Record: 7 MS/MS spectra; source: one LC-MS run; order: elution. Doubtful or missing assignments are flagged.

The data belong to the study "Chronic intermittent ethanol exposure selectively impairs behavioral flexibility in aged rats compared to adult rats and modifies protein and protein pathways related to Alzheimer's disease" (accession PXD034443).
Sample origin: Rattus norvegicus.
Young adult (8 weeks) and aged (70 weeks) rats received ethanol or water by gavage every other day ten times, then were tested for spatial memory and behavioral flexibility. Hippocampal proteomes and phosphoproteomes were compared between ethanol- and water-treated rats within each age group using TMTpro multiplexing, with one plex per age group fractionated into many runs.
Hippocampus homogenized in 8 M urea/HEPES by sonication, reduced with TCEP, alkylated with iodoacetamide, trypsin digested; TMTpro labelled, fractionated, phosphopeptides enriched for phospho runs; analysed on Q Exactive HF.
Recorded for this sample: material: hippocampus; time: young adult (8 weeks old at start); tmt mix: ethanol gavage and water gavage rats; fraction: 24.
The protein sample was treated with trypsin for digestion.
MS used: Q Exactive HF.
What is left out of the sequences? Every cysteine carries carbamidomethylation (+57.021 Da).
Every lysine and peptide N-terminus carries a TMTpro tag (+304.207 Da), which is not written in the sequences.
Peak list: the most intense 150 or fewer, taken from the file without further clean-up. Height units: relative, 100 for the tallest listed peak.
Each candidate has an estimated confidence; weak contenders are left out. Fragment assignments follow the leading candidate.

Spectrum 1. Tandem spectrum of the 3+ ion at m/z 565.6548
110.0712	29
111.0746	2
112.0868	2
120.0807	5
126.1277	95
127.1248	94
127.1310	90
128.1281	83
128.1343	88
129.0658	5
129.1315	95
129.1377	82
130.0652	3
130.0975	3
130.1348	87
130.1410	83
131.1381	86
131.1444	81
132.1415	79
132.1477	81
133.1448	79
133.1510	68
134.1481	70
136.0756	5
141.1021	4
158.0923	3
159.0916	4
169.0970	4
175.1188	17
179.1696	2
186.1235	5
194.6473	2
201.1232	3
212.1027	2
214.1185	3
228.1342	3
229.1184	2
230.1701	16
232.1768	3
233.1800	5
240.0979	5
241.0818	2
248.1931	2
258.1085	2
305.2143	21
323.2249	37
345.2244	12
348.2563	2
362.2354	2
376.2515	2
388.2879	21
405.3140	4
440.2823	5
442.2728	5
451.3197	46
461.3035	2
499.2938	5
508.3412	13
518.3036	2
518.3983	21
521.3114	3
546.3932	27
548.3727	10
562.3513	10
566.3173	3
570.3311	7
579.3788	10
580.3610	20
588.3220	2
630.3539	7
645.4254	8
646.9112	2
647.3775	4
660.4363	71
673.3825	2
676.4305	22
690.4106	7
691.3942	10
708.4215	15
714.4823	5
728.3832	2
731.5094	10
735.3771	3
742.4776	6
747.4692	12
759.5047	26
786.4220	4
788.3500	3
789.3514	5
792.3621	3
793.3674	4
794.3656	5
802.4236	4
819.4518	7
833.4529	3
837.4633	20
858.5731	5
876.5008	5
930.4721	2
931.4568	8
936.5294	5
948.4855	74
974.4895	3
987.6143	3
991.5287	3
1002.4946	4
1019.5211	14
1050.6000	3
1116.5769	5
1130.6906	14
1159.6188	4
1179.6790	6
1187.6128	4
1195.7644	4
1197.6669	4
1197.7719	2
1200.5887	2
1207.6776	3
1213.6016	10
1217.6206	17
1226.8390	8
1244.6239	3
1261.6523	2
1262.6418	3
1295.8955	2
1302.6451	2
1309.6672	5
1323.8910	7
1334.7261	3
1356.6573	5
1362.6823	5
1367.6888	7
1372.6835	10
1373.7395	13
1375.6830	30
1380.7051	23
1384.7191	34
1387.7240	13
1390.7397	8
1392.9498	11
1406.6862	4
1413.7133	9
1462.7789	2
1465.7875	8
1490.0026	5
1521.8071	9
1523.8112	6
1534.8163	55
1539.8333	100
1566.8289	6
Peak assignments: 451.3197 [y1], 508.3412 [y2], 579.3788 [y3], 676.4305 [y4], 747.4692 [y5], 647.3775 [b3], 833.4529 [b4], 948.4855 [b5], 1019.5211 [b6], 1116.5769 [b7], 1187.6128 [b8], 1244.6239 [b9], 562.3513 [y3-NH3], 1217.6206 [y9-NH3], 630.3539 [b3-NH3], 930.4721 [b5-H2O], 931.4568 [b5-NH3], 1002.4946 [b6-NH3], 991.5287 [a6], 1159.6188 [a8], 112.0868 [immonium R-NH3], 159.0916 [immonium W], 305.2143 [whole tag], 126.1277 [tag reporter], 127.1248 [tag reporter], 127.1310 [tag reporter], 128.1281 [tag reporter], 128.1343 [tag reporter], 129.1315 [tag reporter], 129.1377 [tag reporter], 130.1348 [tag reporter], 130.1410 [tag reporter], 131.1381 [tag reporter], 131.1444 [tag reporter], 132.1415 [tag reporter], 132.1477 [tag reporter], 133.1448 [tag reporter], 133.1510 [tag reporter], 134.1481 [tag reporter]
Proposed peptides:
#1 RGEWDAPAGK, 99%
Precursor mass error: +1.7 ppm
Order taken from the database: R1-E3

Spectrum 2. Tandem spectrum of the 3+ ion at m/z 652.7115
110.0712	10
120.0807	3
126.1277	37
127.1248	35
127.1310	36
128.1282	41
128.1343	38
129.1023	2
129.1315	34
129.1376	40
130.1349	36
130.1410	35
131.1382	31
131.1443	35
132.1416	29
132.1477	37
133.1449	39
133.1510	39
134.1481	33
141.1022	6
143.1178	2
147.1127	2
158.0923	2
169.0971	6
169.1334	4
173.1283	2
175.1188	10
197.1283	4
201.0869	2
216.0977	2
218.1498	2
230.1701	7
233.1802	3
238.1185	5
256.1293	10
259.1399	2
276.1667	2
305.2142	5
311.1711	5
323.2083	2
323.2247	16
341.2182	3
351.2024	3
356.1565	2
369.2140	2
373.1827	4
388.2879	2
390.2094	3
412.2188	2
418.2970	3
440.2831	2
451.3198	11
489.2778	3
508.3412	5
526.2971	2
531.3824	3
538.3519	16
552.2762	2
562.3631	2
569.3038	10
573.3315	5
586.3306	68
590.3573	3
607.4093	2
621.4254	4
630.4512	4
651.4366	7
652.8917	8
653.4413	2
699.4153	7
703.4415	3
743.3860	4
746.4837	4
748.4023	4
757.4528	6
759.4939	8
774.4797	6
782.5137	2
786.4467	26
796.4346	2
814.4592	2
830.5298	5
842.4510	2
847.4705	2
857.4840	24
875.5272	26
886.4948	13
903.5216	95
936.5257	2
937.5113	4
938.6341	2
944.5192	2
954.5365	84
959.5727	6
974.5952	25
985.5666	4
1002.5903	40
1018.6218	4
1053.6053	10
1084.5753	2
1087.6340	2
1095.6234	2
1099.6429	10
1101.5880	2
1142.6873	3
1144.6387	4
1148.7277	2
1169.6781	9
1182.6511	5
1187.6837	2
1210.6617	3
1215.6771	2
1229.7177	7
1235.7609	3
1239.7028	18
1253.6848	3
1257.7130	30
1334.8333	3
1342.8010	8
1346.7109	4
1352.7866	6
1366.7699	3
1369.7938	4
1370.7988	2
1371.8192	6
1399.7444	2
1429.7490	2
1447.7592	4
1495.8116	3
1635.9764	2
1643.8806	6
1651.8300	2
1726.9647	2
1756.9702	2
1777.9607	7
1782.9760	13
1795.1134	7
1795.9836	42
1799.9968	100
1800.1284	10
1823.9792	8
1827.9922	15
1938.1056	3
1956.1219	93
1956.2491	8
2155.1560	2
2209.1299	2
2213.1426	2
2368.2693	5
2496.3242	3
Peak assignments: 175.1188 [y1], 276.1667 [y2], 390.2094 [y3], 489.2778 [y4], 586.3306 [y5], 699.4153 [y6], 786.4467 [y7], 857.4840 [y8], 954.5365 [y9], 1053.6053 [y10], 1182.6511 [y11], 1253.6848 [y12], 1366.7699 [y13], 1495.8116 [y14], 748.4023 [y14(2+)], 590.3573 [b2], 703.4415 [b3], 774.4797 [b4], 903.5216 [b5], 1002.5903 [b6], 1099.6429 [b7], 1257.7130 [b9], 158.0923 [y1-NH3], 259.1399 [y2-NH3], 373.1827 [y3-NH3], 569.3038 [y5-NH3], 936.5257 [y9-H2O], 937.5113 [y9-NH3], 573.3315 [b2-NH3], 757.4528 [b4-NH3], 886.4948 [b5-NH3], 985.5666 [b6-NH3], 1239.7028 [b9-H2O], 1352.7866 [b10-H2O], 562.3631 [a2], 746.4837 [a4], 875.5272 [a5], 974.5952 [a6], 1229.7177 [a9], 1956.1219 [precursor], 141.1022 [int(PA-CO)], 169.0971 [int(PA)], 169.1334 [int(VP-CO)], 197.1283 [int(VP)], 201.0869 [int(AE)], 216.0977 [int(NT)], 238.1185 [int(PAS-H2O)], 256.1293 [int(PAS)], 311.1711 [int(PVN)], 369.2140 [int(PASI)], 412.2188 [int(PVNT)], 305.2142 [whole tag], 126.1277 [tag reporter], 127.1248 [tag reporter], 127.1310 [tag reporter], 128.1282 [tag reporter], 128.1343 [tag reporter], 129.1315 [tag reporter], 129.1376 [tag reporter], 130.1349 [tag reporter], 130.1410 [tag reporter], 131.1382 [tag reporter], 131.1443 [tag reporter], 132.1416 [tag reporter], 132.1477 [tag reporter], 133.1449 [tag reporter], 133.1510 [tag reporter], 134.1481 [tag reporter]
Proposed peptides:
#1 RELAEVPASIPVNTR, 99%
Precursor mass error: +0.1 ppm
Order taken from the database: none

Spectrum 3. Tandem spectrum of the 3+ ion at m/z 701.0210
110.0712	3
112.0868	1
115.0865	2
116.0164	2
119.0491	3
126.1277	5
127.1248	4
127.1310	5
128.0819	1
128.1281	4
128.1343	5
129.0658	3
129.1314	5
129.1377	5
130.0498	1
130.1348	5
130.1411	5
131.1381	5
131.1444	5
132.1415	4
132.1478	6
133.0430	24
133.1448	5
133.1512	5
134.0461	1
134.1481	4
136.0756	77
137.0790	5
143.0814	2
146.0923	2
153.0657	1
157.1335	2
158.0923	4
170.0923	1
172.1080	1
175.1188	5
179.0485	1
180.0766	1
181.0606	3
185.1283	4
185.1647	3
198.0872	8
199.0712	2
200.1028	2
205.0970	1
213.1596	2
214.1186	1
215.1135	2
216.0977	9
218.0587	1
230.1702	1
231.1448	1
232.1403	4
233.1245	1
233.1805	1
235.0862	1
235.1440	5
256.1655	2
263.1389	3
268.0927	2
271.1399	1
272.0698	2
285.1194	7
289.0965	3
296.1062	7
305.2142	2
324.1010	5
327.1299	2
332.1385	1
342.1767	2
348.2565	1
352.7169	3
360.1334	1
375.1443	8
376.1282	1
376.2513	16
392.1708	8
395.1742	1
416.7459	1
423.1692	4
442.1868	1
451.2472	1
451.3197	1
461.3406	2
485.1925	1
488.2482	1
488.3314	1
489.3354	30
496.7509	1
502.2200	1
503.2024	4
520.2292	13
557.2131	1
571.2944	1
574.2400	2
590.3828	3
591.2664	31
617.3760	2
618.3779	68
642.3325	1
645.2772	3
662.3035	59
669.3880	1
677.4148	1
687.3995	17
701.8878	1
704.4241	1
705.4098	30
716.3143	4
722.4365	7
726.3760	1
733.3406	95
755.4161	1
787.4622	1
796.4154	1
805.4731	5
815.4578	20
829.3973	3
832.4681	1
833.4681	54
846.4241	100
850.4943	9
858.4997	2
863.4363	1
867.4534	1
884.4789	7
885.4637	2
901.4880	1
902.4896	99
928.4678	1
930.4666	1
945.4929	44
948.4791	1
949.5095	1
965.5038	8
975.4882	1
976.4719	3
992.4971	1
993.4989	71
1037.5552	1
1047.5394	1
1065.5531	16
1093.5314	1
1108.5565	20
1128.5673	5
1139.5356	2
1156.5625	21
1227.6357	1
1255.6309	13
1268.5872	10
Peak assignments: 175.1188 [y1], 232.1403 [y2], 392.1708 [y3], 520.2292 [y4], 591.2664 [y5], 662.3035 [y6], 733.3406 [y7], 846.4241 [y8], 945.4929 [y9], 1108.5565 [y10], 1268.5872 [y11], 376.2513 [b1], 489.3354 [b2], 618.3779 [b3], 705.4098 [b4], 833.4681 [b5], 993.4989 [b6], 1156.5625 [b7], 1255.6309 [b8], 158.0923 [y1-NH3], 215.1135 [y2-NH3], 375.1443 [y3-NH3], 502.2200 [y4-H2O], 503.2024 [y4-NH3], 574.2400 [y5-NH3], 645.2772 [y6-NH3], 716.3143 [y7-NH3], 829.3973 [y8-NH3], 928.4678 [y9-NH3], 687.3995 [b4-H2O], 815.4578 [b5-H2O], 975.4882 [b6-H2O], 976.4719 [b6-NH3], 1139.5356 [b7-NH3], 348.2565 [a1], 461.3406 [a2], 590.3828 [a3], 677.4148 [a4], 805.4731 [a5], 965.5038 [a6], 1128.5673 [a7], 1227.6357 [a8], 115.0865 [int(AA-CO)], 143.0814 [int(AA)], 157.1335 [int(IA-CO)], 172.1080 [int(AQ-CO)], 185.1283 [int(IA)], 185.1647 [int(VI-CO)], 198.0872 [int(SQ-H2O)], 200.1028 [int(AQ)], 213.1596 [int(VI)], 214.1186 [int(AAA)], 216.0977 [int(SQ)], 218.0587 [int(CG)], 235.1440 [int(YV-CO)], 256.1655 [int(IAA)], 263.1389 [int(YV)], 271.1399 [int(AAQ)], 289.0965 [int(QC)], 296.1062 [int(CY-CO)], 324.1010 [int(CY)], 342.1767 [int(AAAQ)], 360.1334 [int(AQC)], 376.1282 [int(SQC)], 423.1692 [int(CYV)], 112.0868 [immonium R-NH3], 133.0430 [immonium C(cam)], 136.0756 [immonium Y], 305.2142 [whole tag], 126.1277 [tag reporter], 127.1248 [tag reporter], 127.1310 [tag reporter], 128.1281 [tag reporter], 128.1343 [tag reporter], 129.1314 [tag reporter], 129.1377 [tag reporter], 130.1348 [tag reporter], 130.1411 [tag reporter], 131.1381 [tag reporter], 131.1444 [tag reporter], 132.1415 [tag reporter], 132.1478 [tag reporter], 133.1448 [tag reporter], 133.1512 [tag reporter], 134.1481 [tag reporter], 134.0461 [immonium C(cam) 13C], 137.0790 [immonium Y 13C]
Proposed peptides:
#1 AIESQCYVIAAAQCGR, 99%
Precursor mass error: -0.2 ppm
Order taken from the database: none

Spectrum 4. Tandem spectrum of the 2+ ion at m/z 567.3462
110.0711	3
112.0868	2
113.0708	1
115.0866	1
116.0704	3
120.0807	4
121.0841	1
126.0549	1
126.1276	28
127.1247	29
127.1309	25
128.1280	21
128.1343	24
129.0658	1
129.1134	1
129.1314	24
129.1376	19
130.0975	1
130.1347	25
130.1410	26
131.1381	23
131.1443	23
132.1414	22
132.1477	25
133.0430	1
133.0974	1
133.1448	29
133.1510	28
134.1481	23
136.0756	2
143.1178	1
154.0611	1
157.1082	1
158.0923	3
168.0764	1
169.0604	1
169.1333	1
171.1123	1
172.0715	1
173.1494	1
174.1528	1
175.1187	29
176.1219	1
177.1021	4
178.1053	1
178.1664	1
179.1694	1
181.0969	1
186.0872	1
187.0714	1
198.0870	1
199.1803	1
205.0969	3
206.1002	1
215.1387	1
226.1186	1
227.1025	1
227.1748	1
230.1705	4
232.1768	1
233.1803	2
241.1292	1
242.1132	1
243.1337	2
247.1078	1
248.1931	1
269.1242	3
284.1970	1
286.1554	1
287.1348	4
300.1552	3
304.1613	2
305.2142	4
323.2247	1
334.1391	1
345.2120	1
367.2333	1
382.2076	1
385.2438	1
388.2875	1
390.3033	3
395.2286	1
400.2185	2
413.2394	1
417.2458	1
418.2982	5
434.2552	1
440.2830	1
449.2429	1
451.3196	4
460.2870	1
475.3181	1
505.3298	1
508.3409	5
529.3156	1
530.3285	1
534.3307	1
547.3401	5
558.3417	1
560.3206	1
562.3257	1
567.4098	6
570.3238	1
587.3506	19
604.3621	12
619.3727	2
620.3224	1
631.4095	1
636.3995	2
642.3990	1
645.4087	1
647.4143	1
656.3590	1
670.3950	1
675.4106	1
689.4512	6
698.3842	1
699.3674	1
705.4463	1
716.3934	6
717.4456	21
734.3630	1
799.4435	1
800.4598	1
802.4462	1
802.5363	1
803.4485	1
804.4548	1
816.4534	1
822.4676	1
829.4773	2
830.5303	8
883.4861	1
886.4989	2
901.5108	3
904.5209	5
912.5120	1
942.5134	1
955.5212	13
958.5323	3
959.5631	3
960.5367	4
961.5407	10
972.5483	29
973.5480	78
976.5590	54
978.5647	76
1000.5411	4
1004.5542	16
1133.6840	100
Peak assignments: 175.1187 [y1], 304.1613 [y2], 417.2458 [y3], 530.3285 [y4], 587.3506 [y5], 716.3934 [y6], 418.2982 [b1], 547.3401 [b2], 604.3621 [b3], 717.4456 [b4], 830.5303 [b5], 157.1082 [y1-H2O], 158.0923 [y1-NH3], 287.1348 [y2-NH3], 400.2185 [y3-NH3], 570.3238 [y5-NH3], 698.3842 [y6-H2O], 699.3674 [y6-NH3], 390.3033 [a1], 689.4512 [a4], 802.5363 [a5], 558.3417 [precursor-H2O(2+)], 1133.6840 [precursor], 284.1970 [int(GLI)], 300.1552 [int(EGL)], 413.2394 [int(EGLI)], 112.0868 [immonium R-NH3], 129.1134 [immonium R], 305.2142 [whole tag], 126.1276 [tag reporter], 127.1247 [tag reporter], 127.1309 [tag reporter], 128.1280 [tag reporter], 128.1343 [tag reporter], 129.1314 [tag reporter], 129.1376 [tag reporter], 130.1347 [tag reporter], 130.1410 [tag reporter], 131.1381 [tag reporter], 131.1443 [tag reporter], 132.1414 [tag reporter], 132.1477 [tag reporter], 133.1448 [tag reporter], 133.1510 [tag reporter], 134.1481 [tag reporter], 176.1219 [y1 13C]
Proposed peptides:
#1 IEGLIER, 90%
#2 LEGLLER, 5%
These differ only by I and L, which have the same mass.
Precursor mass error: +0.2 ppm
Order taken from the database: none

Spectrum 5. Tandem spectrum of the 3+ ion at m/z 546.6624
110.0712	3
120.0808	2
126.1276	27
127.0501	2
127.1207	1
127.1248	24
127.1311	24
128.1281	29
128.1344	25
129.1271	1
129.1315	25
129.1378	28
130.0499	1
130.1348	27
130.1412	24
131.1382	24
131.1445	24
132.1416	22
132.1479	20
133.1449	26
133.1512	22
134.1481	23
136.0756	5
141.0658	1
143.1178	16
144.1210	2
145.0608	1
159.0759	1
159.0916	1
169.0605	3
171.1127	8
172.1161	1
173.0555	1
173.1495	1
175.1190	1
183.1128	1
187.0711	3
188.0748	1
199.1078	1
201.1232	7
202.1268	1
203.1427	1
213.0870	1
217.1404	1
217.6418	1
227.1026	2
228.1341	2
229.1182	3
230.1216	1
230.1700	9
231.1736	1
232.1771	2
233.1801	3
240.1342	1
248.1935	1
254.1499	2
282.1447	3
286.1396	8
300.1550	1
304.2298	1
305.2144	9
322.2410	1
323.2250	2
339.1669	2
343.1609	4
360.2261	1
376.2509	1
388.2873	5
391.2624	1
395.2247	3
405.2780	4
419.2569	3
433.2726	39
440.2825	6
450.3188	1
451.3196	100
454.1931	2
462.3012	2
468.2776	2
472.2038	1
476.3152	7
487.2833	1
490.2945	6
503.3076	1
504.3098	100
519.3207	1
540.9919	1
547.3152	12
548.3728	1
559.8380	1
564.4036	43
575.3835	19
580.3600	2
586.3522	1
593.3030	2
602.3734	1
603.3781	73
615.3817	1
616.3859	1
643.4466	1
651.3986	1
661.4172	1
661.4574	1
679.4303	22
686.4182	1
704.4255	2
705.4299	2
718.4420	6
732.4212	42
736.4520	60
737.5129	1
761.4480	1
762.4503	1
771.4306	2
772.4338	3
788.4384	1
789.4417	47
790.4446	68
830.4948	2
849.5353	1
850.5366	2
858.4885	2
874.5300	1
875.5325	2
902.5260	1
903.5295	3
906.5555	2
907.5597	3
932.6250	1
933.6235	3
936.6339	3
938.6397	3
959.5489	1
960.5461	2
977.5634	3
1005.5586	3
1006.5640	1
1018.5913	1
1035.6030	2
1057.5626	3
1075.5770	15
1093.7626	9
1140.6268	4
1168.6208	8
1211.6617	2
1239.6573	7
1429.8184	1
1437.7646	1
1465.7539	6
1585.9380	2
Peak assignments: 451.3196 [y1], 564.4036 [y2], 679.4303 [y3], 736.4520 [y4], 849.5353 [y5], 906.5555 [y6], 1035.6030 [y7], 433.2726 [b1], 504.3098 [b2], 603.3781 [b3], 732.4212 [b4], 789.4417 [b5], 902.5260 [b6], 959.5489 [b7], 661.4172 [y3-H2O], 718.4420 [y4-H2O], 487.2833 [b2-NH3], 586.3522 [b3-NH3], 771.4306 [b5-H2O], 405.2780 [a1], 476.3152 [a2], 575.3835 [a3], 704.4255 [a4], 761.4480 [a5], 874.5300 [a6], 540.9919 [precursor-NH3(3+)], 143.1178 [int(AV-CO)], 145.0608 [int(GD-CO)], 159.0759 [int(EG-CO)], 169.0605 [int(EG-H2O)], 171.1127 [int(AV)], 173.0555 [int(GD)], 187.0711 [int(EG)], 201.1232 [int(VE-CO)], 228.1341 [int(GLG)], 229.1182 [int(VE)], 282.1447 [int(AVE-H2O)], 286.1396 [int(VEG)], 300.1550 [int(AVE)], 343.1609 [int(GLGD)], 305.2144 [whole tag], 126.1276 [tag reporter], 127.1207 [tag reporter], 127.1248 [tag reporter], 127.1311 [tag reporter], 128.1281 [tag reporter], 128.1344 [tag reporter], 129.1271 [tag reporter], 129.1315 [tag reporter], 129.1378 [tag reporter], 130.1348 [tag reporter], 130.1412 [tag reporter], 131.1382 [tag reporter], 131.1445 [tag reporter], 132.1416 [tag reporter], 132.1479 [tag reporter], 133.1449 [tag reporter], 133.1512 [tag reporter], 134.1481 [tag reporter], 144.1210 [int(AV-CO) 13C], 172.1161 [int(AV) 13C], 188.0748 [int(EG) 13C], 202.1268 [int(VE-CO) 13C], 230.1216 [int(VE) 13C]
Proposed peptides:
#1 QAVEGLGDLK, 99%
Precursor mass error: +0.5 ppm
Order taken from the database: none

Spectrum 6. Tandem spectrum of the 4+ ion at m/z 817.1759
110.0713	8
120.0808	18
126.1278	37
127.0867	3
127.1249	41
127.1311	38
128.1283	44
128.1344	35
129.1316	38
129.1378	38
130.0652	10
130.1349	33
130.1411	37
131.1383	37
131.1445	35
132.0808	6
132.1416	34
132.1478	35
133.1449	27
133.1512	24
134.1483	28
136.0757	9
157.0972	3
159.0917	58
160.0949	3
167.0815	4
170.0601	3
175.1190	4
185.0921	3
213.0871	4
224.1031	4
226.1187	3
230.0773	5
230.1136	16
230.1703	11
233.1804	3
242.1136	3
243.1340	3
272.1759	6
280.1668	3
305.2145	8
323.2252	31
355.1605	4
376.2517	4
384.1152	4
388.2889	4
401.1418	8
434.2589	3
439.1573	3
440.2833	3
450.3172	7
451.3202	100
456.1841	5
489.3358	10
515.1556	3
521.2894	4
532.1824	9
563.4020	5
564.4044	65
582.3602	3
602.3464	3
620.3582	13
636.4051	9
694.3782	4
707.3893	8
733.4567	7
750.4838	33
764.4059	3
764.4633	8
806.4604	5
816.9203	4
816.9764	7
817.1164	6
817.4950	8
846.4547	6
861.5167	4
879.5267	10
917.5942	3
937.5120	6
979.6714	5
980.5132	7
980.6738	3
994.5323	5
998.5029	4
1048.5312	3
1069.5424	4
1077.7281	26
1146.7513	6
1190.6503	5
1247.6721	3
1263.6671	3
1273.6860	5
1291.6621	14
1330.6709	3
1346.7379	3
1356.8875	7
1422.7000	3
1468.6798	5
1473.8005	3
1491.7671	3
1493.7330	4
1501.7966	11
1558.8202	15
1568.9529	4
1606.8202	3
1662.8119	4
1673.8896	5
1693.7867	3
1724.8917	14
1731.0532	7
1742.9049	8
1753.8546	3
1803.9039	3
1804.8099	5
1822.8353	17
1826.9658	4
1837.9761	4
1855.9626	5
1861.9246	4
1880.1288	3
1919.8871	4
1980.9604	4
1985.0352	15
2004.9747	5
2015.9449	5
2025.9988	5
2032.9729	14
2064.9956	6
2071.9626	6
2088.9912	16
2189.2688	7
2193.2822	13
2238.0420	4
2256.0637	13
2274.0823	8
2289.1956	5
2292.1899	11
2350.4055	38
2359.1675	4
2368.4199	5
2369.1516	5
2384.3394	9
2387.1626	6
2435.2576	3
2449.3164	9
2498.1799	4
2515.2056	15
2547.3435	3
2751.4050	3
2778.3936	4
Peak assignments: 451.3202 [y1], 564.4044 [y2], 750.4838 [y3], 879.5267 [y4], 1468.6798 [b11], 1693.7867 [b13], 1822.8353 [b14], 1919.8871 [b15], 2032.9729 [b16], 2274.0823 [b19], 2387.1626 [b20], 733.4567 [y3-NH3], 861.5167 [y4-H2O], 1804.8099 [b14-H2O], 2015.9449 [b16-NH3], 2256.0637 [b19-H2O], 2369.1516 [b20-H2O], 2498.1799 [b21-H2O], 2004.9747 [a16], 2359.1675 [a20], 224.1031 [int(GPS-H2O)], 242.1136 [int(GPS)], 355.1605 [int(PQE)], 110.0713 [immonium H], 159.0917 [immonium W], 305.2145 [whole tag], 126.1278 [tag reporter], 127.1249 [tag reporter], 127.1311 [tag reporter], 128.1283 [tag reporter], 128.1344 [tag reporter], 129.1316 [tag reporter], 129.1378 [tag reporter], 130.1349 [tag reporter], 130.1411 [tag reporter], 131.1383 [tag reporter], 131.1445 [tag reporter], 132.1416 [tag reporter], 132.1478 [tag reporter], 133.1449 [tag reporter], 133.1512 [tag reporter], 134.1483 [tag reporter], 160.0949 [immonium W 13C]
Proposed peptides:
#1 DNGNMPDVPSHPQEPLGPSLEWLK, 45%
#2 DNGNMPDVPSHPQEPLGPSLEWIK, 45%
These differ only by I and L, which have the same mass.

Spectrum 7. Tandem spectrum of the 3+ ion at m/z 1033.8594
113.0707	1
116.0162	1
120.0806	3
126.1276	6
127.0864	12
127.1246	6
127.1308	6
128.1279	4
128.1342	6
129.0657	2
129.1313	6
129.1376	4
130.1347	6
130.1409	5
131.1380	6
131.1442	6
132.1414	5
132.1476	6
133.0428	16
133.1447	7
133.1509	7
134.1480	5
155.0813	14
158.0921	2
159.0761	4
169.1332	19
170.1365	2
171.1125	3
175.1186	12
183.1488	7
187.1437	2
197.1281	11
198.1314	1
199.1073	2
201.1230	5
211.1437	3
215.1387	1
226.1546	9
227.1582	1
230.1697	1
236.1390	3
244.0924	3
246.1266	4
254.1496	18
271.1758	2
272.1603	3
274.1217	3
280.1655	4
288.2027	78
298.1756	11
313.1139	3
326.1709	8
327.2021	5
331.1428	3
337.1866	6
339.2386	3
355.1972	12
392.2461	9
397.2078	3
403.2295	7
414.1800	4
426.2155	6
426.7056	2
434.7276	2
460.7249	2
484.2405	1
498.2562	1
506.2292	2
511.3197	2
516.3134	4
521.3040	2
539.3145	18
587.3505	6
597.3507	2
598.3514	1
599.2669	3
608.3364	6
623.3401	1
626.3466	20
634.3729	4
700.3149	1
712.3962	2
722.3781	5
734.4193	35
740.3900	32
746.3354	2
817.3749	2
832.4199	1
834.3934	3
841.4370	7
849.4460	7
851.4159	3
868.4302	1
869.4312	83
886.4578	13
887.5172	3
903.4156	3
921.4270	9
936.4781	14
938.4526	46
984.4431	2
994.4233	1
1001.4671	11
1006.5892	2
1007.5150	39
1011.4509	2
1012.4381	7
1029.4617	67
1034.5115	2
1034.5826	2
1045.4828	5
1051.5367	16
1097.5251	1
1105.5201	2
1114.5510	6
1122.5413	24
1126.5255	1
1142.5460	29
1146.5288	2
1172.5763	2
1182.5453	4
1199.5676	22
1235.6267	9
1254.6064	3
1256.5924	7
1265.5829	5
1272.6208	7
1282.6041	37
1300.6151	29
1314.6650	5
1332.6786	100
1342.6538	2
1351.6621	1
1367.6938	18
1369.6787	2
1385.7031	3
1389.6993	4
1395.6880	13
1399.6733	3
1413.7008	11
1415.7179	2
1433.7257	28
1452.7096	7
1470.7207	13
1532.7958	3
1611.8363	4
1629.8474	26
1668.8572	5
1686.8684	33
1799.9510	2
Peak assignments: 175.1186 [y1], 288.2027 [y2], 403.2295 [y3], 516.3134 [y4], 587.3505 [y5], 734.4193 [y6], 849.4460 [y7], 936.4781 [y8], 1007.5150 [y9], 1122.5413 [y10], 1235.6267 [y11], 1332.6786 [y12], 1433.7257 [y13], 1532.7958 [y14], 1629.8474 [y15], 1686.8684 [y16], 1799.9510 [y17], 392.2461 [b1], 539.3145 [b2], 626.3466 [b3], 740.3900 [b4], 869.4312 [b5], 1029.4617 [b6], 1142.5460 [b7], 1199.5676 [b8], 1300.6151 [b9], 1413.7008 [b10], 1470.7207 [b11], 158.0921 [y1-NH3], 271.1758 [y2-NH3], 832.4199 [y7-NH3], 1105.5201 [y10-NH3], 1314.6650 [y12-H2O], 1415.7179 [y13-H2O], 1611.8363 [y15-H2O], 1668.8572 [y16-H2O], 1272.6208 [y24-NH3(2+)], 521.3040 [b2-H2O], 608.3364 [b3-H2O], 722.3781 [b4-H2O], 851.4159 [b5-H2O], 1011.4509 [b6-H2O], 1012.4381 [b6-NH3], 1182.5453 [b8-NH3], 1282.6041 [b9-H2O], 1395.6880 [b10-H2O], 1452.7096 [b11-H2O], 511.3197 [a2], 712.3962 [a4], 841.4370 [a5], 1001.4671 [a6], 1114.5510 [a7], 1385.7031 [a10], 127.0864 [int(GP-CO)], 155.0813 [int(GP)], 159.0761 [int(GT)], 169.1332 [int(PV-CO)], 171.1125 [int(LG)], 183.1488 [int(PL-CO)], 187.1437 [int(TI-CO)], 197.1281 [int(PV)], 199.1073 [int(TP)], 201.1230 [int(VT)], 211.1437 [int(PL)], 215.1387 [int(TI)], 244.0924 [int(NE)], 246.1266 [int(CL-CO)], 254.1496 [int(GPV)], 272.1603 [int(LGT)], 274.1217 [int(CL)], 280.1655 [int(PVT-H2O)], 298.1756 [int(PVT)], 326.1709 [int(PLD)], 331.1428 [int(CLG)], 355.1972 [int(GPVT)], 397.2078 [int(PLDA)], 484.2405 [int(PLDAS)], 599.2669 [int(PLDASD)], 623.3401 [int(PVTPLD)], 120.0806 [immonium F], 133.0428 [immonium C(cam)], 126.1276 [tag reporter], 127.1246 [tag reporter], 127.1308 [tag reporter], 128.1279 [tag reporter], 128.1342 [tag reporter], 129.1313 [tag reporter], 129.1376 [tag reporter], 130.1347 [tag reporter], 130.1409 [tag reporter], 131.1380 [tag reporter], 131.1442 [tag reporter], 132.1414 [tag reporter], 132.1476 [tag reporter], 133.1447 [tag reporter], 133.1509 [tag reporter], 134.1480 [tag reporter], 170.1365 [int(PV-CO) 13C], 198.1314 [int(PV) 13C]
Proposed peptides:
#1 SFSNECLGTIGPVTPLDASDFALDIR, 99%
Precursor mass error: +0.3 ppm
Order taken from the database: none